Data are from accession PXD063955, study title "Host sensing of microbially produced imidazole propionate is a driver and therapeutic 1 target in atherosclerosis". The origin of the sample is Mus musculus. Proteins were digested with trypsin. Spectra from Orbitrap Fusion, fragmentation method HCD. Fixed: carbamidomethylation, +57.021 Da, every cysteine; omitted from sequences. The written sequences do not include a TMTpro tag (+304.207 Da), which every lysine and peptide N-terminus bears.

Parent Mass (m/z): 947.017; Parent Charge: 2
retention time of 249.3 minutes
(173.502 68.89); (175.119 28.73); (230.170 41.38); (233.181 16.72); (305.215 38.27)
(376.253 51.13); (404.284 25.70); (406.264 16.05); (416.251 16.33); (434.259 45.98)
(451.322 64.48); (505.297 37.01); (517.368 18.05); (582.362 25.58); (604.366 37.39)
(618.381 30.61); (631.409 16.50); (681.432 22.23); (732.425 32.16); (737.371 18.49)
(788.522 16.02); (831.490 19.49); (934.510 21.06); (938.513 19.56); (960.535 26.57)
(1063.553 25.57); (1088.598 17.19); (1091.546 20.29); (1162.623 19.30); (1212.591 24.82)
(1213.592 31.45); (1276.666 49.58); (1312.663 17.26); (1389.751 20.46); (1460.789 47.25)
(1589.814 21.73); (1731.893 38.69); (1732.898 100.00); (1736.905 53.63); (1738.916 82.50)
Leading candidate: ALDTMNFDVMK, 90%
Elemental formula: C71[13C]14H139N15[15N]4O24S2
Calculated monoisotopic mass: 1892.0033 Da
Share of listed intensity explained: 22%
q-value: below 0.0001
Source protein: Polyadenylate-binding protein (Pabpc4, Q6PHQ9)
Species: Mus musculus
Precursor neutral mass: 1892.019 Da
Order not fixed by the main ion series: L2-D3, T4-D8
Annotation: 451.322 (y1), 376.253 (b1), 305.215 (intact tag), 604.366 (b3), 1213.592 (b8 M+1), 582.362 (y2), 1212.591 (b8), 681.432 (y3)
Probable second peptide in the scan: EAINVEQAFQTIAR, charge 2, m/z 947.52; its peaks: 175.119 (y1), 505.297 (b2), 618.381 (b3), 732.425 (b4), 831.490 (b5), 934.510 (y8), 960.535 (b6), 1063.553 (y9), 1088.598 (b7), 1162.623 (y10), 1276.666 (y11), 1389.751 (y12), 1460.789 (y13)